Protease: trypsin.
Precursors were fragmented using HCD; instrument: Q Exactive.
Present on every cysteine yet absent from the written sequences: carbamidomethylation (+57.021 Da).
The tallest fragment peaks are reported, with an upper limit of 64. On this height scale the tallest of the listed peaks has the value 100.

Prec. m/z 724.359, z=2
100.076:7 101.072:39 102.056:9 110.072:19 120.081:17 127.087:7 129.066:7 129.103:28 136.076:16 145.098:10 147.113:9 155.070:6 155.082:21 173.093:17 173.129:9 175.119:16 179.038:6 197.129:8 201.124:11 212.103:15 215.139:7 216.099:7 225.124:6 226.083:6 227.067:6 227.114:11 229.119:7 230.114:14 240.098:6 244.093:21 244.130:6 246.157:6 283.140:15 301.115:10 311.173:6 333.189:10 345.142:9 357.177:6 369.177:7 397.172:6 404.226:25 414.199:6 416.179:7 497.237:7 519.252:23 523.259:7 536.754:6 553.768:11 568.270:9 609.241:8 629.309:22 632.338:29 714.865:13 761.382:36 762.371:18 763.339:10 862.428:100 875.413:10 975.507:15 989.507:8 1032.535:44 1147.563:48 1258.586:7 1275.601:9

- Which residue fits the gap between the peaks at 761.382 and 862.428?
  Between the peaks lies a gap of 101.046, matching threonine (T), for which the residue mass is 101.048.

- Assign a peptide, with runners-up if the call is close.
  ATQDGLTELDASAR (near certain, 99%)

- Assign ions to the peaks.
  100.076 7 unknown
101.072 39 imm Q
102.056 9 imm E
110.072 19 unknown
120.081 17 unknown
127.087 7 unknown
129.066 7 unknown
129.103 28 unknown
136.076 16 unknown
145.098 10 a(2)
147.113 9 unknown
155.070 6 unknown
155.082 21 b(2)-H2O
173.093 17 b(2)
173.129 9 unknown
175.119 16 y(1)
179.038 6 unknown
197.129 8 internal-LT-H2O
201.124 11 internal-LD-CO
212.103 15 internal-TQ-H2O
215.139 7 internal-LT
216.099 7 internal-QD-CO
225.124 6 unknown
226.083 6 unknown
227.067 6 unknown
227.114 11 unknown
229.119 7 internal-LD
230.114 14 internal-TQ
240.098 6 unknown
244.093 21 internal-QD
244.130 6 unknown
246.157 6 y(2)
283.140 15 b(3)-H2O
301.115 10 internal-QDG
311.173 6 unknown
333.189 10 y(3)
345.142 9 internal-TQD
357.177 6 unknown
369.177 7 unknown
397.172 6 unknown
404.226 25 y(4)
414.199 6 internal-QDGL
416.179 7 b(4)
497.237 7 unknown
519.252 23 y(5)
523.259 7 unknown
536.754 6 unknown
553.768 11 unknown
568.270 9 b(6)-H2O
609.241 8 unknown
629.309 22 y(12)-H2O++
632.338 29 y(6)
714.865 13 unknown
761.382 36 y(7)
762.371 18 unknown
763.339 10 unknown
862.428 100 y(8)
875.413 10 unknown
975.507 15 y(9)
989.507 8 unknown
1032.535 44 y(10)
1147.563 48 y(11)
1258.586 7 y(12)-NH3
1275.601 9 unknown